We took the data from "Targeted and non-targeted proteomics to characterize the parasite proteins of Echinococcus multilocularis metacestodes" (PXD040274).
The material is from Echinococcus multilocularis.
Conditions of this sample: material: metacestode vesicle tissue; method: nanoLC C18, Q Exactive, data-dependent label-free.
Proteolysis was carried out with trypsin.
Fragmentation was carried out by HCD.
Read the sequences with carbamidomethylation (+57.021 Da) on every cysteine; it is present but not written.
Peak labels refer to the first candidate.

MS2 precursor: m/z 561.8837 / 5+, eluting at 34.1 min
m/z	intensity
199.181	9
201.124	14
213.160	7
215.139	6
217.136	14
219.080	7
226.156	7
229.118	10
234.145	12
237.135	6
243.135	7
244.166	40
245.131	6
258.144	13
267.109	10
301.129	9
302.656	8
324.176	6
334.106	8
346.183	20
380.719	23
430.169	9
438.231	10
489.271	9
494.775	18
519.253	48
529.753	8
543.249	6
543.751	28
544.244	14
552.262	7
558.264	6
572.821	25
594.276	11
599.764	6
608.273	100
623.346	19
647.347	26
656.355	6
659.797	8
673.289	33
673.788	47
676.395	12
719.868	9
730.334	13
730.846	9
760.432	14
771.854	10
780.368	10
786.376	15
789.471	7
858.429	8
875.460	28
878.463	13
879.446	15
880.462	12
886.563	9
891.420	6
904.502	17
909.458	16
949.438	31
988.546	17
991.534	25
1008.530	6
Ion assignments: int(DL-CO) = 201.124, int(VI) = 213.160, int(IT) = 215.139, int(MI-CO) = 217.136, int(DL) = 229.118, y2 = 234.145, int(MI) = 245.131, int(TGV) = 258.144, int(HE) = 267.109, int(YH) = 301.129, y6++ = 324.176, y7++ = 380.719, int(YHE) = 430.169, y8++ = 438.231, y9++ = 494.775, y5 = 519.253, b9++ = 543.751, b5 = 558.264, y11++ = 572.821, b10-NH3++ = 599.764, b10++ = 608.273, y12++ = 623.346, y6 = 647.347, b6 = 673.289, b11++ = 673.788, b12++ = 730.334, y7 = 760.432, b13-H2O++ = 771.854, b7 = 786.376, y8-NH3 = 858.429, y8 = 875.460, b8 = 949.438, y9 = 988.546
Peptide call: TREGNDLYHEMITTGVIDLKGNNSK, probability 99%
Monoisotopic mass: 2804.3763 Da
Mass error: +2.1 ppm
Intensity explained: 65%
Bonds covered: 16 of 24
Protein match: ATP synthase subunit beta (EmuJ_000752000, A0A068YCF1)
Location: 232-256
Neutral mass: 2804.382 Da
Residues the ladder does not order: T1-N5, G15-V16, G21-N23, S24-K25